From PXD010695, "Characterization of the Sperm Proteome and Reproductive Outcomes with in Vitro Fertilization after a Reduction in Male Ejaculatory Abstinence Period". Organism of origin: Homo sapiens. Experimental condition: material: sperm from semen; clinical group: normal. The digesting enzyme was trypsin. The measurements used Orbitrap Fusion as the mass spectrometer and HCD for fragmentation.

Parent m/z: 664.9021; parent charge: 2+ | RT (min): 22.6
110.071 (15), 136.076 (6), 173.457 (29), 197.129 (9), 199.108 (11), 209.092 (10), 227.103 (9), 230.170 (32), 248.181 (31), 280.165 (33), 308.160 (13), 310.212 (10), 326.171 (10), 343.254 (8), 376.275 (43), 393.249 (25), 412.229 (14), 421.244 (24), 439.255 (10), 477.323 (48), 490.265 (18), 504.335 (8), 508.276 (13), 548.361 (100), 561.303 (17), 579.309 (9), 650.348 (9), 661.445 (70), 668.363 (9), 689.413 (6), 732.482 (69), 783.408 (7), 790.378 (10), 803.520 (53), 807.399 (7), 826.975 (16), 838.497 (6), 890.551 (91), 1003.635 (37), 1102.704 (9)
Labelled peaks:
y1: 376.275
y2: 477.323
y3: 548.361
y4: 661.445
y5: 732.482
y6: 803.520
y7: 890.551
y8: 1003.635
y9: 1102.704
b2: 227.103
b3: 326.171
b4: 439.255
b7: 668.363
b2-H2O: 209.092
b3-H2O: 308.160
b4-H2O: 421.244
b5-H2O: 508.276
b6-H2O: 579.309
b7-H2O: 650.348
a2: 199.108
internal-PV: 197.129
internal-PVL: 310.212
whole tag: 230.170
Best hit: EPVLSAAIATK(tmt) - 0.99
Mods: a TMT 6/10/11-plex tag on K11; Molecular formula: C57[13C]4H106N13[15N]O18; Monoisotopic mass: 1327.7914 Da; Bonds covered: 9 of 10; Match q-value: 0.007; Observed mass: 1327.790 Da; Stretches of unproven order: E1-P2